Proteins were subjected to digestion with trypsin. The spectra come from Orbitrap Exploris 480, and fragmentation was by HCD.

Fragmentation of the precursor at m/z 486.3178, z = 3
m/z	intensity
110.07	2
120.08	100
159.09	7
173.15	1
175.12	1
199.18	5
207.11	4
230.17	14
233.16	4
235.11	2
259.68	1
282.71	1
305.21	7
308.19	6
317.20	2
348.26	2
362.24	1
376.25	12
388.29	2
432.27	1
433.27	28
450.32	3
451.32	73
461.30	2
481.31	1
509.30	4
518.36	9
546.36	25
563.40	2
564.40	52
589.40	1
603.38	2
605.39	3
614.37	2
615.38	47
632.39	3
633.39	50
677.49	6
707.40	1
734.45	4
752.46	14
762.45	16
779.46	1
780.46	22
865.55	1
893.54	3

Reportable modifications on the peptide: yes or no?
Yes, namely a TMTpro tag on the N-terminus and a TMTpro tag on K8.

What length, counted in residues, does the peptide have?
The peptide has 8 residues.

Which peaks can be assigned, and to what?
451.32 (y1), 564.40 (y2), 282.71 (y2++), 677.49 (y3), 376.25 (b1), 433.27 (b2), 546.36 (b3), 633.39 (b4), 780.46 (b5), 893.54 (b6), 615.38 (b4-H2O), 762.45 (b5-H2O), 348.26 (a1), 518.36 (a3), 605.39 (a4), 752.46 (a5), 865.55 (a6), 207.11 (int. SF-CO), 235.11 (int. SF), 120.08 (imm. F), 305.21 (intact tag)

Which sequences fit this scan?
[TMTpro]-AGISFIIK[TMTpro], 0.99

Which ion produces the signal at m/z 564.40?
m/z 564.40: y2, the last 2 residues (IK), charge 1+.

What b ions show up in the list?
b1, b2, b3, b4, b5 and b6.

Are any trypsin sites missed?
No.

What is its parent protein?
General transcription factor II-I (GTF2I, P78347), residues 178 to 185.